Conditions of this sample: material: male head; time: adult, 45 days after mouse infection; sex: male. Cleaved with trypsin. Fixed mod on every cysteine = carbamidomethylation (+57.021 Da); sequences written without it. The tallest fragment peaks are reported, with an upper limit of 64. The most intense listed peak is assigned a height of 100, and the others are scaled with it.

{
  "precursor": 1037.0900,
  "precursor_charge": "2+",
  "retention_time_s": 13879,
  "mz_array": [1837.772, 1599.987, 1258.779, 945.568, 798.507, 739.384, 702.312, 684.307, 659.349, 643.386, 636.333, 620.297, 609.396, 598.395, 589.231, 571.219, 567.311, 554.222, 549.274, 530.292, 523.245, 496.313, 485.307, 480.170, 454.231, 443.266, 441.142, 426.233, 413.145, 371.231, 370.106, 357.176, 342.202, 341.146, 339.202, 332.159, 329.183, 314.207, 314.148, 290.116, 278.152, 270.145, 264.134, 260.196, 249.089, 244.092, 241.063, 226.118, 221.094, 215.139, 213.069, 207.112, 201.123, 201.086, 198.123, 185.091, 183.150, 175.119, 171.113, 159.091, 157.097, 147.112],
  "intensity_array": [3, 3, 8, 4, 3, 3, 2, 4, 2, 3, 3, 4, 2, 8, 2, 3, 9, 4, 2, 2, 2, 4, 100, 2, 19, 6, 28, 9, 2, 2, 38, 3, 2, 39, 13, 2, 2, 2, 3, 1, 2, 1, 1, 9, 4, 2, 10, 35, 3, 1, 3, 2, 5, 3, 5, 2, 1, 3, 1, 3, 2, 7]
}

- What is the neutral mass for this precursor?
  2072.165 Da; that is (m/z − 1.00728) times 2.

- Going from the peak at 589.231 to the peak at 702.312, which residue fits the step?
  The gap comes to 113.081. The residue that fits is leucine or isoleucine (L/I), residue mass 113.084.

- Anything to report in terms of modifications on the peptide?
  Modified: yes (oxidation on M1).

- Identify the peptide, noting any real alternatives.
  M(ox)TPQDLISLLFSLIPQIK (very high, 99%)

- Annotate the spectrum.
  485.307 (y4) | 341.146 (internal-PQD) | 454.231 (internal-PQDL) | 339.202 (internal-IPQ) | 567.311 (internal-PQDLI) | 260.196 (y2) | 598.395 (y5) | 1258.779 (y11) | 147.112 (y1) | 945.568 (y8) | 249.089 (b2) | 684.307 (b6-H2O) | 798.507 (y7) | 221.094 (a2) | 1599.987 (y14) | 357.176 (internal-QDL) | 571.219 (b5-H2O) | 185.091 (b2-CH4SO) | 702.312 (b6) | 314.207 (internal-LIS) | 589.231 (b5) | 371.231 (y3-NH3) | 342.202 (internal-DLI)

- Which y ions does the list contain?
  y1, y2, y4, y5, y7, y8, y11 and y14.

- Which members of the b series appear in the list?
  b2, b5 and b6.

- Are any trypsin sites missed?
  None.

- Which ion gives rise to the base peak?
  Assignment for m/z 485.307: y4, i.e. the last 4 residues (PQIK), charge 1+.